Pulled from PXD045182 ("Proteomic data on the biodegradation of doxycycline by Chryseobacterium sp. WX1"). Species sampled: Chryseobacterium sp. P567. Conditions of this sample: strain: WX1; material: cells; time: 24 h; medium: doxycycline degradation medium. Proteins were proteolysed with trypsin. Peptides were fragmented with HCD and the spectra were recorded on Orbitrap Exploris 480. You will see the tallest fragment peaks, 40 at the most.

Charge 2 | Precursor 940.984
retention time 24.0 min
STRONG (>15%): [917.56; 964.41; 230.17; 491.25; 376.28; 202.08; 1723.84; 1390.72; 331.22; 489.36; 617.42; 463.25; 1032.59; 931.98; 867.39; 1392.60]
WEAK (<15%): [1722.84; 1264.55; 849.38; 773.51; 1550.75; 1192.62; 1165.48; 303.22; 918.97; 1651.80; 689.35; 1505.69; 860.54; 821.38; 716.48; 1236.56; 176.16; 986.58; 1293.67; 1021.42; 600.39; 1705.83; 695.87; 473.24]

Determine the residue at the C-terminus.
Lysine [K].

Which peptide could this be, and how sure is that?
(+229.16)-TC(+57.02)PTC(+57.02)N(+0.98)GSGVQLK(+229.16), probability 99%

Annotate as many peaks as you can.
376.28 is y1, 489.36 is y2, 617.42 is y3, 716.48 is y4, 773.51 is y5, 860.54 is y6, 917.56 is y7, 1032.59 is y8, 1192.62 is y9, 1293.67 is y10, 1390.72 is y11, 695.87 is y11^2, 1550.75 is y12, 331.22 is b1, 491.25 is b2, 689.35 is b4, 849.38 is b5, 964.41 is b6, 1021.42 is b7, 1165.48 is b9, 1264.55 is b10, 1392.60 is b11, 1505.69 is b12, 600.39 is y3-NH3, 473.24 is b2-H2O, 303.22 is a1, 463.25 is a2, 821.38 is a5, 1236.56 is a10, 931.98 is precursor-H2O^2, 230.17 is intact tag

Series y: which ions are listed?
y1, y2, y3, y4, y5, y6, y7, y8, y9, y10, y11 and y12.